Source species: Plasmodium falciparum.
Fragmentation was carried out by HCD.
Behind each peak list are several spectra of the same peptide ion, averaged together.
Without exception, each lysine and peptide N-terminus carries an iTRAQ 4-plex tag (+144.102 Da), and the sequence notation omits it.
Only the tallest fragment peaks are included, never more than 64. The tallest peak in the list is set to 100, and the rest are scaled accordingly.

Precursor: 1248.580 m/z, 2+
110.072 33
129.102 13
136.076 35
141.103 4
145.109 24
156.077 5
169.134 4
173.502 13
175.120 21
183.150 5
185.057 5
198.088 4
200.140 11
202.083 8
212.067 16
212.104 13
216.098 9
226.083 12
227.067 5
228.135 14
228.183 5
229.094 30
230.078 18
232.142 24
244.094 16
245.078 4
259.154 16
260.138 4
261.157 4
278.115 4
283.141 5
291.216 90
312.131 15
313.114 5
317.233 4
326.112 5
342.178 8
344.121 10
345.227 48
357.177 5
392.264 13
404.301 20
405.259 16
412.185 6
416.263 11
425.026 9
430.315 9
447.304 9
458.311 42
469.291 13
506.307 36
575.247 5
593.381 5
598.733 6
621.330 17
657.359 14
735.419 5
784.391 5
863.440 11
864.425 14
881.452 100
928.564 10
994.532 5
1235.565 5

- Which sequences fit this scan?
  SIIYNNDS[Phospho]QENIPYDNTK
Estimated probability: 95%
Runners-up: n/a

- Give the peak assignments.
  291.216 → y1
392.264 → y2
506.307 → y3
621.330 → y4
784.391 → y5
881.452 → y6
994.532 → y7
232.142 → b1
345.227 → b2
458.311 → b3
735.419 → b5
863.440 → y6-H2O
864.425 → y6-NH3
317.233 → a2
430.315 → a3
198.088 → int NT-H2O
200.140 → int NI-CO
202.083 → int ND-CO
216.098 → int NT
226.083 → int EN-H2O
228.135 → int NI
229.094 → int NN
230.078 → int ND
244.094 → int EN
278.115 → int YN
344.121 → int NND
357.177 → int ENI
136.076 → Y immonium
145.109 → intact tag

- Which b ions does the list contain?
  b1, b2, b3 and b5.

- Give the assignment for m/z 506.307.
  m/z 506.307 corresponds to y3, i.e. the last 3 residues (NTK), charge 1+.

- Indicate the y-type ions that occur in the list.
  y1, y2, y3, y4, y5, y6 and y7.